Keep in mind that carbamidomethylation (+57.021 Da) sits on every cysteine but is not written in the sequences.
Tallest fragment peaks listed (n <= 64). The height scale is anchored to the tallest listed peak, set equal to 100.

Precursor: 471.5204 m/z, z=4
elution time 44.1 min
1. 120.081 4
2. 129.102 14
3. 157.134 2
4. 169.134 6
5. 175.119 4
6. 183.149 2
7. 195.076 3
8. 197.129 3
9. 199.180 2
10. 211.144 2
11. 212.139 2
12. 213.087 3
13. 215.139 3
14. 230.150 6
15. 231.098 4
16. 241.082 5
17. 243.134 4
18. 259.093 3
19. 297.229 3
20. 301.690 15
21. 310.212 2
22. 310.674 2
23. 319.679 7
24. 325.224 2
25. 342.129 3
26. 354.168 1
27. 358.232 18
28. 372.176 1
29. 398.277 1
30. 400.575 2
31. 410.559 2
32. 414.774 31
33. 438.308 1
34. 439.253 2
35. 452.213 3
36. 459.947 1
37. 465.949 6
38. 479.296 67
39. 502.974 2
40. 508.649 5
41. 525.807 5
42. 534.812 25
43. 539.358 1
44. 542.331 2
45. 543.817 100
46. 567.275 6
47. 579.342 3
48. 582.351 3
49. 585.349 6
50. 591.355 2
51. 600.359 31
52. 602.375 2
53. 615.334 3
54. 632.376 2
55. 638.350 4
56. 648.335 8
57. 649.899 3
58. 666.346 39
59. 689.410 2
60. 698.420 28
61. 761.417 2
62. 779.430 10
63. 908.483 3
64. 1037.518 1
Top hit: EETKPVLEELISARIR [99%]
Elemental formula: C82H143N23O27 | Monoisotopic mass: 1882.0524 Da | Error: +0.1 ppm | Share of listed intensity explained: 84% | Bonds covered: 12 of 15 | Order not shown by the fragments: S12-I15
Identified fragments:
ion	m/z
int PV-CO	169.134
y1+	175.119
int PV	197.129
int TK-H2O	212.139
int LE-CO	215.139
int TK	230.150
a2+	231.098
b2-H2O+	241.082
int LE	243.134
b2+	259.093
y5++	301.690
int PVL	310.212
int KPV	325.224
b3-H2O+	342.129
int LEE-H2O	354.168
y6++	358.232
int LEE	372.176
y10+++	400.575
y7++	414.774
int KPVL	438.308
int PVLE	439.253
y12+++	465.949
y8++	479.296
y13+++	508.649
y9-H2O++	534.812
y14+++	542.331
y9++	543.817
b5-H2O+	567.275
y15+++	585.349
y10-H2O++	591.355
y10++	600.359
y5+	602.375
y11++	649.899
b6-H2O+	666.346
y12-H2O++	689.410
y12++	698.420
b7-H2O+	779.430
b9-H2O+	1037.518

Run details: Sample details: run type: standard. Acquired with HCD fragmentation. Sample: chemically synthesised peptides.